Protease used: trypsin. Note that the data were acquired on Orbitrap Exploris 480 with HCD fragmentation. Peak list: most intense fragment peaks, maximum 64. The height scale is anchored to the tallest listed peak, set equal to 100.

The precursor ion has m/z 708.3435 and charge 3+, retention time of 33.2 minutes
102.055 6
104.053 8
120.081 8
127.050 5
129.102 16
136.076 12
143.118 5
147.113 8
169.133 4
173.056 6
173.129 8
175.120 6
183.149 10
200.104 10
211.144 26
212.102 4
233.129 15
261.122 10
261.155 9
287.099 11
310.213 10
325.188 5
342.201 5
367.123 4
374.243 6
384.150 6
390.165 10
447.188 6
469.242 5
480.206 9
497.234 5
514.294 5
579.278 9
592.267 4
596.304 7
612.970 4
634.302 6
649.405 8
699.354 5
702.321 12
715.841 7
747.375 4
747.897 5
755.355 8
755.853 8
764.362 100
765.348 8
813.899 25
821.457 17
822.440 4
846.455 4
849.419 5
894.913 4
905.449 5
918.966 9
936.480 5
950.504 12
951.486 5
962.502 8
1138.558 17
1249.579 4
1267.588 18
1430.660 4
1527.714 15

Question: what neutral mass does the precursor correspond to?
2122.009 Da, obtained as 3 × (m/z − 1.00728).

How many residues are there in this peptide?
Residue count: 19.

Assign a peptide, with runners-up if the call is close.
GDNPLVPYEGMEGDFKINK [0.99]

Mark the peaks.
147.113 [y1 +K] | 261.155 [y2 +N] | 374.243 [y3 +I] | 649.405 [y5 +FK] | 821.457 [y7 +GD] | 950.504 [y8 +E] | 1138.558 [y10 +GM] | 1267.588 [y11 +E] | 634.302 [y11^2+] | 1430.660 [y12 +Y] | 715.841 [y12^2+] | 1527.714 [y13 +P] | 764.362 [y13^2+] | 813.899 [y14^2+ +V] | 918.966 [y16^2+ +PL] | 173.056 [b2 +GD] | 287.099 [b3 +N] | 384.150 [b4 +P] | 497.234 [b5 +L] | 596.304 [b6 +V] | 129.102 [y1-H2O] | 1249.579 [y11-H2O] | 755.355 [y13-H2O^2+] | 755.853 [y13-NH3^2+] | 367.123 [b4-NH3] | 480.206 [b5-NH3] | 579.278 [b6-NH3] | 469.242 [a5] | 183.149 [internal PL-CO] | 211.144 [internal PL] | 212.102 [internal NP] | 233.129 [internal PY-CO] | 261.122 [internal PY] | 310.213 [internal PLV] | 325.188 [internal NPL] | 390.165 [internal PYE] | 447.188 [internal PYEG] | 102.055 [imm. E] | 104.053 [imm. M] | 120.081 [imm. F] | 136.076 [imm. Y]

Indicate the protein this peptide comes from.
Putative hydrolase (Celly_2737, F0RAJ1, Cellulophaga lytica), residues 98 to 116.

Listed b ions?
b2, b3, b4, b5 and b6.

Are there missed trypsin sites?
1 (after K16).

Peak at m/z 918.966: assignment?
m/z 918.966 is due to y16^2+, that is, the last 16 residues (PLVPYEGMEGDFKINK), charge 2+.